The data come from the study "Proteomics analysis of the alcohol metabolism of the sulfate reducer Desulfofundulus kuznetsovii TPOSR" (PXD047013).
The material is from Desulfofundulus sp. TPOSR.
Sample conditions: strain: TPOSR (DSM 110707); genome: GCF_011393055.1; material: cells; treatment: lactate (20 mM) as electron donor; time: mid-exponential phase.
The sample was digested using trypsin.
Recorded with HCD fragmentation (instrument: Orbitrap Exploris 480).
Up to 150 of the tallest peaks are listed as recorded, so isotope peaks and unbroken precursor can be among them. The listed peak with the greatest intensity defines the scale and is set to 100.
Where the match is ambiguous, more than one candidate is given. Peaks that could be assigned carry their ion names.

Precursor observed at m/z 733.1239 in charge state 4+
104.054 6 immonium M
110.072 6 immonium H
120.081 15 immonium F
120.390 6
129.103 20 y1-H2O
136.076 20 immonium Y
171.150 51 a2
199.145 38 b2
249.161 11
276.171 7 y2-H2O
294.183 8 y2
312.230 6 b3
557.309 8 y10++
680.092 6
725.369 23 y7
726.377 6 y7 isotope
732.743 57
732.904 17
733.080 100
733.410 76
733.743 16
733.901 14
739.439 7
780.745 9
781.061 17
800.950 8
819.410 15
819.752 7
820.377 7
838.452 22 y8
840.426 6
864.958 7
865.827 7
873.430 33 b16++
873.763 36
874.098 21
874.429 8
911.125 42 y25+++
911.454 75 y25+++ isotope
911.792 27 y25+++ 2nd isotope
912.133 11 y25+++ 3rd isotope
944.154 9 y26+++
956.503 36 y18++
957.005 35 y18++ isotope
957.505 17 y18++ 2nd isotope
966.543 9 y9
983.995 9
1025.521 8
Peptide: VVLYDGSFHPVDSSELAFKIAASMAFK
Posterior probability: 90%
Molecular formula: C136H205N31O39S
Calculated mass: 2928.4732 Da
Matched intensity: 53%
Bonds covered: 10 of 26
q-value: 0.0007
Protein: Elongation factor G (SAMN02745219_00901, A0A1M6DGA6)
Stretches of unproven order: Y4-H9, P10-L16, A21-A25, F26-K27